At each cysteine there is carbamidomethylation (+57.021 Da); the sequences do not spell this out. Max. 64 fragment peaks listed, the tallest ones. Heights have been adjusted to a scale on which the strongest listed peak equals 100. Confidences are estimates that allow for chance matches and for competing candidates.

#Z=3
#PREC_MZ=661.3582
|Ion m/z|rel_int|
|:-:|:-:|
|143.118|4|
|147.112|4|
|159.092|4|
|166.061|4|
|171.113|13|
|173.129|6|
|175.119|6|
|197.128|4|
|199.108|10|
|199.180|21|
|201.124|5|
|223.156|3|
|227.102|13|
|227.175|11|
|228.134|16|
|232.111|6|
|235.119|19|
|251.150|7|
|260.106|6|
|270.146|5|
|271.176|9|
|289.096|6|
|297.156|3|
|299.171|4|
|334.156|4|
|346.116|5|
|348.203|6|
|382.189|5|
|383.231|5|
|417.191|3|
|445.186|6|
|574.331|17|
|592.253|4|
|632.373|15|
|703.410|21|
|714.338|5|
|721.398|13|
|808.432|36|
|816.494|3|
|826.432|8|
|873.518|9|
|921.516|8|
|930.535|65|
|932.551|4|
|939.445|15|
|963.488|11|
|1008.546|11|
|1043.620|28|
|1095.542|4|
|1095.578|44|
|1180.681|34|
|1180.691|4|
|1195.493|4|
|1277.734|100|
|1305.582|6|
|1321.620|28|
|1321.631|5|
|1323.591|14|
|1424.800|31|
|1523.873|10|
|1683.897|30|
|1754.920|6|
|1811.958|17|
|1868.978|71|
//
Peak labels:
- y13, 1277.734
- y19, 1868.978
- y10, 930.535
- y12, 1180.681
- y14, 1424.800
- y16, 1683.897
- y11, 1043.620
- y7, 703.410
- internal-PH, 235.119
- y18, 1811.958
- b3, 228.134
- y6, 632.373
- b9, 939.445
- b2, 171.113
- y15, 1523.873
- a4, 271.176
- y9, 873.518
- internal-HI, 251.150
- y1, 175.119
- internal-GAC, 289.096
- internal-PHI, 348.203
- internal-CV, 260.106
- internal-CV-CO, 232.111
- internal-GGAC, 346.116
- internal-FPH, 382.189
- b4, 299.171
- a2, 143.118
- y8, 816.494
- internal-HI-CO, 223.156
Match: IGGACVFPHIGGIAGSVITR
Reliability: 0.99
Mods: only the fixed ones
Molecular formula: C88H144N26O24S
From protein: Translocator protein (NEMVEDRAFT_v1g167042, A7S6F6)
Residues: 6-25

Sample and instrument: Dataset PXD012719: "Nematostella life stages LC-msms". The sample was obtained from Nematostella vectensis. The proteins underwent trypsin digestion. Data acquired on Q Exactive. Fragment m/z values are singly charged equivalents where a charge could be assigned, and as recorded otherwise.